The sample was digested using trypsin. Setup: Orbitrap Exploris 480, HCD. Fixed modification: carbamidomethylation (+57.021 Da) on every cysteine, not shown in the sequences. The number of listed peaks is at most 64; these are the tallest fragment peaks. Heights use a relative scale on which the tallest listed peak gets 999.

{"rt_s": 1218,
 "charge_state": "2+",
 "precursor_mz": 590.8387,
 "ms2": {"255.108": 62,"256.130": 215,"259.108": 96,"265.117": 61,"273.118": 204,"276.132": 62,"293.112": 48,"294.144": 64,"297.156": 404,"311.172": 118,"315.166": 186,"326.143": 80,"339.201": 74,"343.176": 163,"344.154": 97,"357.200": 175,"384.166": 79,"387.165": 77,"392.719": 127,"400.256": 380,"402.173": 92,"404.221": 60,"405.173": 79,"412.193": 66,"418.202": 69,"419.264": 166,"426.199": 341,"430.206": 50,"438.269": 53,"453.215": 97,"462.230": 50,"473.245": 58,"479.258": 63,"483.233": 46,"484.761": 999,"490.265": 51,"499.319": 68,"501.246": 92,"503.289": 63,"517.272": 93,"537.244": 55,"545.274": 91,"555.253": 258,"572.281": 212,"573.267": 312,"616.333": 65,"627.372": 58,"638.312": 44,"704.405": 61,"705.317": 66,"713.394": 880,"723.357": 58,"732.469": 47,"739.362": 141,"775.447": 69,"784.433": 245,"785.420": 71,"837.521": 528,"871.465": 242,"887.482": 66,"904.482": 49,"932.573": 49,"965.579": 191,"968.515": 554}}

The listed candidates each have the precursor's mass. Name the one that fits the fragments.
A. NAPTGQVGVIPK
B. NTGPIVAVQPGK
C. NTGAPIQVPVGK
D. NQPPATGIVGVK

C
For the b and y ions, the match counts are 0 for A, 2 for B, 8 for C and 0 for D.

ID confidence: 0.95
Labelled peaks: 255.108 -> b3-H2O | 273.118 -> b3 | 326.143 -> b4-H2O | 344.154 -> b4 | 400.256 -> y4 | 419.264 -> y8++ | 499.319 -> y5 | 627.372 -> y6 | 837.521 -> y8 | 965.579 -> y10
Further peaks fit a co-eluting peptide: LVPSAPVVGDAR, 2+, precursor 590.84. Ions: 418.202 -> y4 | 517.272 -> y5 | 713.394 -> y7 | 784.433 -> y8 | 871.465 -> y9 | 968.515 -> y10